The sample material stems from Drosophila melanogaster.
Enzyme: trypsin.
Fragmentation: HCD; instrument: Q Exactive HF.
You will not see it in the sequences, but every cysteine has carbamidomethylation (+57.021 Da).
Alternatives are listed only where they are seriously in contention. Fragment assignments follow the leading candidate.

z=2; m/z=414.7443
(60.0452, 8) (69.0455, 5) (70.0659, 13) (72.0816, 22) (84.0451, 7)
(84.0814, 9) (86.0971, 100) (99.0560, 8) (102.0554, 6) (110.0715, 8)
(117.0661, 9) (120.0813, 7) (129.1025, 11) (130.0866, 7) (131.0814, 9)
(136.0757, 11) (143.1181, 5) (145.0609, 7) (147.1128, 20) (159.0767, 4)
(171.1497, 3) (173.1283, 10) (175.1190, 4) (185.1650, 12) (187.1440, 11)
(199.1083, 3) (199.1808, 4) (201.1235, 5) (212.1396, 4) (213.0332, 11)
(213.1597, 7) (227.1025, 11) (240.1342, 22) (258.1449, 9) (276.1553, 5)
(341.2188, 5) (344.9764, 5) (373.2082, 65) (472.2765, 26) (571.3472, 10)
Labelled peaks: 60.0452 is immonium S, 70.0659 is immonium P, 72.0816 is immonium V, 84.0451 is immonium E-H2O, 84.0814 is immonium K-NH3, 86.0971 is immonium L/I, 102.0554 is immonium E, 117.0661 is a(2), 129.1025 is y(1)-H2O, 130.0866 is y(1)-NH3, 145.0609 is b(2), 147.1128 is y(1), 173.1283 is int(SL-CO), 185.1650 is int(LV-CO), 199.1083 is int(PE-CO), 201.1235 is int(SL), 213.1597 is int(LV), 227.1025 is int(PE), 240.1342 is b(3)-H2O, 258.1449 is b(3), 276.1553 is y(2), 373.2082 is y(3), 472.2765 is y(4), 571.3472 is y(5)
Assignment: GSLVVPEK
Probability: 99%
PTMs: none | Formula: C37H65N9O12 | Precursor error: -1.5 ppm | Intensity explained: 80% | Cleavages seen: 6 of 7 | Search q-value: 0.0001 | Residues whose order the peaks leave open: G1-S2